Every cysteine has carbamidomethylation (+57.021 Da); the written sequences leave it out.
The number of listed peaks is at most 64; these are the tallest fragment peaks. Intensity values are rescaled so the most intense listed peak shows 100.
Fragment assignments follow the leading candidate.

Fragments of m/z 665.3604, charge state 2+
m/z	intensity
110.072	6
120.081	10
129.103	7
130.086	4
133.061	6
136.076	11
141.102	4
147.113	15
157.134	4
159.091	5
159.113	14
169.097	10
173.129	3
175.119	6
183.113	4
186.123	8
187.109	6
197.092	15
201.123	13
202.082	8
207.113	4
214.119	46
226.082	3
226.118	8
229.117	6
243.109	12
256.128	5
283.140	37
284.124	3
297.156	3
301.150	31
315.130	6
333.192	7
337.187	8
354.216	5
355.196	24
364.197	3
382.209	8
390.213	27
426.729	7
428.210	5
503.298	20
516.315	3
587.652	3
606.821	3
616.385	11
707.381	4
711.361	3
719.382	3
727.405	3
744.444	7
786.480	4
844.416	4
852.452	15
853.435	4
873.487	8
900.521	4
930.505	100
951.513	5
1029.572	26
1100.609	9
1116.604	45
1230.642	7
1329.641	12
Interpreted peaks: 147.113 = y1 +K, 333.192 = y2 +W, 390.213 = y3 +G, 503.298 = y4 +L, 616.385 = y5 +I, 744.444 = y6 +Q, 873.487 = y7 +E, 930.505 = y8 +G, 1029.572 = y9 +V, 1116.604 = y10 +S, 1230.642 = y11 +N, 214.119 = b2 +VN, 301.150 = b3 +S, 129.103 = y1-H2O, 130.086 = y1-NH3, 606.821 = y11-H2O^2+, 197.092 = b2-NH3, 283.140 = b3-H2O, 284.124 = b3-NH3, 382.209 = b4-H2O, 186.123 = a2, 159.113 = internal SV-CO, 169.097 = internal SV-H2O, 187.109 = internal SV, 202.082 = internal NS, 315.130 = internal GEQ, 159.091 = immonium W
Peptide call: VNSVGEQILGWK (99%)
PTMs: none
Formula: C60H96N16O18
Calculated monoisotopic mass: 1328.7089 Da
Mass error: -2.0 ppm
Backbone bonds with an ion: 11 of 11
Precursor neutral mass: 1328.706 Da

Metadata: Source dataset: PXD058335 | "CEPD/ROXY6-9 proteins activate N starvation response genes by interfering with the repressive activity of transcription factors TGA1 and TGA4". The material is from Arabidopsis thaliana. Sample conditions: strain: Col-0; material: root; treatment: biotin 150 µM, 1 h; extract: streptavidin pull-down of biotinylated proteins. Protein cleavage by trypsin. The mass spectrometer used for acquisition was Q Exactive HF. Note that fragments of known charge are reported as if singly charged.